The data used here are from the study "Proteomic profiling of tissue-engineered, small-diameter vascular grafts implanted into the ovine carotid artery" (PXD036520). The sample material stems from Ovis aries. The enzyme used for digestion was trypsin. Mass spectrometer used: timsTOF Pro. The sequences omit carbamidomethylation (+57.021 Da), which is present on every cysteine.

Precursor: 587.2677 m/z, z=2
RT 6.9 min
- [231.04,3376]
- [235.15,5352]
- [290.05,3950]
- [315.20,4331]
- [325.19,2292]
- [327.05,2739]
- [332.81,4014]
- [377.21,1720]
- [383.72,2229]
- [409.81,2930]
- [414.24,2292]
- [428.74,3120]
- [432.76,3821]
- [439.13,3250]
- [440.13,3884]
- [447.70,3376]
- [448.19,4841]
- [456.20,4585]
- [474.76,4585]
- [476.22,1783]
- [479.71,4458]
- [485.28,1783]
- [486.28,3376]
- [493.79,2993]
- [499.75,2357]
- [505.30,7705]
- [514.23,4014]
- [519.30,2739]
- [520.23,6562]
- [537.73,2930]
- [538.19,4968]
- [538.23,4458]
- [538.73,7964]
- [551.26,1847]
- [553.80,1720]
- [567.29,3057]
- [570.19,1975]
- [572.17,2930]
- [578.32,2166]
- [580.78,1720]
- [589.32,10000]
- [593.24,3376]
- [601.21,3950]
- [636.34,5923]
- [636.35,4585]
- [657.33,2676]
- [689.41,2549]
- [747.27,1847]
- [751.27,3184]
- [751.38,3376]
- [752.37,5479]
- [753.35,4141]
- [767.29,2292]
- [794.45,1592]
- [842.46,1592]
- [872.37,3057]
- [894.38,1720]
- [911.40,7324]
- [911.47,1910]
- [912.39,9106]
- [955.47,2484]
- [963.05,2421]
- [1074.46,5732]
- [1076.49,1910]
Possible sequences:
- VYCDMKTEK	0.99
Molecular formula: C49H80N12O17S2 | Mass error: +0.2 ppm | Intensity explained: 23% | Bond coverage: 6 of 8
Peak labels: 377.21 [y(3)], 439.13 [int(YCD)], 447.70 [y(7)-NH3++], 456.20 [y(7)++], 476.22 [int(DMKT)], 505.30 [y(4)], 537.73 [y(8)++], 538.19 [b(4)], 636.34 [y(5)], 751.38 [y(6)], 894.38 [y(7)-NH3], 911.40 [y(7)], 1074.46 [y(8)]